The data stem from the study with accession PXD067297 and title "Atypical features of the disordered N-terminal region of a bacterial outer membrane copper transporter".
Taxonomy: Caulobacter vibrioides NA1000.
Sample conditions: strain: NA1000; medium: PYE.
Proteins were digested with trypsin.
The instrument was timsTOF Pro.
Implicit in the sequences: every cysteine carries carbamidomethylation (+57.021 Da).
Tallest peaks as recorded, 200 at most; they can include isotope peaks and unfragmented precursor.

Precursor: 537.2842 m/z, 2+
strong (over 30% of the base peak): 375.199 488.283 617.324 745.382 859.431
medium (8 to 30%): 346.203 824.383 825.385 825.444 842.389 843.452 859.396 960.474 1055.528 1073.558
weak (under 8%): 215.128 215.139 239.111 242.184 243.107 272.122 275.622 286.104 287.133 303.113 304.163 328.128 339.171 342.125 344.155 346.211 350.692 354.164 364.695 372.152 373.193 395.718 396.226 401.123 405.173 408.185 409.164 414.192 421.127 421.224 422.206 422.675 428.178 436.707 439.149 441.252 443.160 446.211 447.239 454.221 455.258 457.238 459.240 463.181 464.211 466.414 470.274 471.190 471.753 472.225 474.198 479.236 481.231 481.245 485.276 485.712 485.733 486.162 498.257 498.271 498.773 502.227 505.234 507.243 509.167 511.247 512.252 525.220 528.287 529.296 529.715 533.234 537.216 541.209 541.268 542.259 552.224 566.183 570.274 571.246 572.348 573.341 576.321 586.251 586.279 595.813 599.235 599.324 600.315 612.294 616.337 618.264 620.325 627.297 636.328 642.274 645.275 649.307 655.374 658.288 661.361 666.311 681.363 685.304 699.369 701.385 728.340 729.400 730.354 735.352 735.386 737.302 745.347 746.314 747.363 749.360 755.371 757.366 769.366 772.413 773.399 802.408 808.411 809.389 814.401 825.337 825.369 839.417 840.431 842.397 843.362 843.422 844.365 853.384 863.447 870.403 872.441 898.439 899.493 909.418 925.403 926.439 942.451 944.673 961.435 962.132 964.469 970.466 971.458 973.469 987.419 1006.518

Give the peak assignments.
859.431 [y7], 488.283 [y4], 617.324 [y5], 745.382 [y6], 375.199 [y3], 960.474 [y8], 1073.558 [precursor], 586.279 [b5], 243.107 [internal NQ], 304.163 [y2], 842.397 [y7-NH3], 470.274 [y4-H2O], 287.133 [y2-NH3], 457.238 [b4], 372.152 [internal NQE], 942.451 [y8-H2O], 373.193 [y6^2], 215.139 [b2], 472.225 [y8-NH3^2], 344.155 [internal TNQ], 681.363 [b6-H2O], 699.369 [b6]

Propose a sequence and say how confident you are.
LTNQELAER
Confidence: firm, 99%

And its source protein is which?
AsnC-family transcriptional regulator (CCNA_03270, A0A0H3CEG3), residues 18 to 26.

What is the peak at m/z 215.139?
The ion observed at m/z 215.139 is b2. It represents the first 2 residues (LT), charge 1+.

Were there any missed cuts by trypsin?
Zero missed sites.

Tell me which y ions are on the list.
y2, y3, y4, y5, y6, y7 and y8.